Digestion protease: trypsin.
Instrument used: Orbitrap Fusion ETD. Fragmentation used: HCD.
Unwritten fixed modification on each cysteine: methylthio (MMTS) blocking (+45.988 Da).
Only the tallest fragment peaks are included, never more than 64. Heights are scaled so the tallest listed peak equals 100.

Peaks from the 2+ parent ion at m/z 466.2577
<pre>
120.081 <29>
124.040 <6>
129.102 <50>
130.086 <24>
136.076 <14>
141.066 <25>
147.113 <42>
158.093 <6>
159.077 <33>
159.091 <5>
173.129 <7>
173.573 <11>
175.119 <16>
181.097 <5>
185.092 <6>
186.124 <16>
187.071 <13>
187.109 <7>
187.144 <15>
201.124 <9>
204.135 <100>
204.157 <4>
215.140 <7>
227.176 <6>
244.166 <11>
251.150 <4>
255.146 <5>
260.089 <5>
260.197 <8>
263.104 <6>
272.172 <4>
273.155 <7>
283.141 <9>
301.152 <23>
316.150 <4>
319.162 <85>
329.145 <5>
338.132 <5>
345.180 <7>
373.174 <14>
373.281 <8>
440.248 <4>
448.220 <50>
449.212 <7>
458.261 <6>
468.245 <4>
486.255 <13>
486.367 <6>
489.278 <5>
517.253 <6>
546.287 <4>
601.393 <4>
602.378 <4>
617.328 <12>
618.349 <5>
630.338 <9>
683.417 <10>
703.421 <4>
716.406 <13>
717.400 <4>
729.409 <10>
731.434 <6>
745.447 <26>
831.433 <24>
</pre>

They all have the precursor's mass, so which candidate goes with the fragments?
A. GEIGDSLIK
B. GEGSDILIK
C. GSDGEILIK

B, i.e. GEGSDILIK.

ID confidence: 99%
Assignments:
129.102: y1-18
130.086: y1-17
147.113: y1
159.077: a2
187.071: b2
260.197: y2
373.281: y3
486.367: y4
601.393: y5
745.447: y7